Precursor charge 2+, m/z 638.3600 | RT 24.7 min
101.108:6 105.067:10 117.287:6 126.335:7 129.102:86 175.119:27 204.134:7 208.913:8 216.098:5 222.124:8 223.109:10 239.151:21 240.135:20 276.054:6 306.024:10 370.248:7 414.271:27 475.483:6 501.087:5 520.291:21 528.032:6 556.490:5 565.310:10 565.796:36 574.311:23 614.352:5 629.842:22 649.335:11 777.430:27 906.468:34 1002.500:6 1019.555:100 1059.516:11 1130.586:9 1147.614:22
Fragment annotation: y1 (175.119), y4 (520.291), y5 (649.335), y6 (777.430), y7 (906.468), y8 (1019.555), y9 (1147.614), y9++ (574.311), b3 (370.248), y9-NH3 (1130.586), y9-H2O++ (565.310), y9-NH3++ (565.796), b2-H2O (239.151), b2-NH3 (240.135), a1 (101.108), p-NH3++ (629.842)
Peptide: KQLEKETLMR
Posterior probability: 99%
Chemical formula: C54H98N16O17S; Matched intensity: 63%; Protein: Lamin-B2 (LMNB2, Q03252); Organism: Homo sapiens; Precursor neutral mass: 1274.705 Da

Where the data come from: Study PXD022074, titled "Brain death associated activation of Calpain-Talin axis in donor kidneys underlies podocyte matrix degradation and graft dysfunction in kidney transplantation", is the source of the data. organism=Homo sapiens. The sample: run type: fraction series; material: kidney cortex biopsy, pooled; fraction: gel slice 11. The protein sample was treated with trypsin for digestion. Which instrument? Q Exactive HF.